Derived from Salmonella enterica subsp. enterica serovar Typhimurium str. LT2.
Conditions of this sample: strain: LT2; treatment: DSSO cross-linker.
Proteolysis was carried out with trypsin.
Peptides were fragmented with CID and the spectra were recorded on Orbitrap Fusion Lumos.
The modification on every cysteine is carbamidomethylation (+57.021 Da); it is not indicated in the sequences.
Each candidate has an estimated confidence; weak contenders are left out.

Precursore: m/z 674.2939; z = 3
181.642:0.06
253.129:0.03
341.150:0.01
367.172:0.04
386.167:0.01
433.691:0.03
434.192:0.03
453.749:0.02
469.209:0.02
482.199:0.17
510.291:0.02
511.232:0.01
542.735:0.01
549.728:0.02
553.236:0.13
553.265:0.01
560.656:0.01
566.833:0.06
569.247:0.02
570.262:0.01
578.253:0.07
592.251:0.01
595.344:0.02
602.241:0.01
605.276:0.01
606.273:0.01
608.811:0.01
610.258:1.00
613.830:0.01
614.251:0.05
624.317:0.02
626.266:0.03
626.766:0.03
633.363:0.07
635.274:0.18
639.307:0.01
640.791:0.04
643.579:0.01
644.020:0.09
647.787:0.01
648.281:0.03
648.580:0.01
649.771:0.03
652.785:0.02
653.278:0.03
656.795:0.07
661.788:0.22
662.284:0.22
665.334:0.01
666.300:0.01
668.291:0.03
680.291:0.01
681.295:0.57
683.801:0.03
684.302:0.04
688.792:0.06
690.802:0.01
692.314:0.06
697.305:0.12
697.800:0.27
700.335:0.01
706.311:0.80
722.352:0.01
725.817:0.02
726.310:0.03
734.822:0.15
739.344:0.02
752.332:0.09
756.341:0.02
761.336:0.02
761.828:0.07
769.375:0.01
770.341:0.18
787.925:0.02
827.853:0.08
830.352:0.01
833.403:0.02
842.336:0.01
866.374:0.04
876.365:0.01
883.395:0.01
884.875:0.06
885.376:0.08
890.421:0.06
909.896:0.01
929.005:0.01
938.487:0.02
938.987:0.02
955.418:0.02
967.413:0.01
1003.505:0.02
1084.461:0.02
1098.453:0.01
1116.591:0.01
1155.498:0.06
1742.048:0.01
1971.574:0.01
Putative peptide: LEMHIDTDEANAAGADNPH, probability 99%
Mods: none
Chemical formula: C82H125N25O33S
Matched intensity: 79%
Cleavages seen: 13 of 18
Precursor neutral mass: 2019.860 Da
Termini: one end was not made by the enzyme
Labelled peaks: [(253.129, "y2"), (341.150, "y7²⁺"), (367.172, "y3"), (386.167, "int. EANA"), (433.691, "y9²⁺"), (434.192, "y9²⁺ iso1"), (469.209, "y10²⁺"), (482.199, "y4"), (511.232, "b4"), (542.735, "b9²⁺"), (553.236, "y5"), (569.247, "b10-H2O²⁺"), (578.253, "b10²⁺"), (592.251, "y6-H2O"), (610.258, "y6"), (624.317, "b5"), (626.266, "b11-H2O²⁺"), (626.766, "b11-NH3²⁺"), (635.274, "b11²⁺"), (661.788, "b12-H2O²⁺"), (662.284, "b12-NH3²⁺"), (668.291, "precursor-H2O³⁺"), (681.295, "y7"), (697.305, "b13-H2O²⁺"), (697.800, "b13-NH3²⁺"), (706.311, "b13²⁺"), (725.817, "b14-H2O²⁺"), (726.310, "b14-NH3²⁺"), (734.822, "b14²⁺"), (739.344, "b6"), (752.332, "y8"), (761.336, "b15-H2O²⁺"), (761.828, "b15-NH3²⁺"), (770.341, "b15²⁺"), (827.853, "b16²⁺"), (866.374, "y9"), (876.365, "b17-NH3²⁺"), (884.875, "b17²⁺"), (885.376, "b17²⁺ iso1"), (955.418, "b8"), (1084.461, "b9"), (1155.498, "b10")]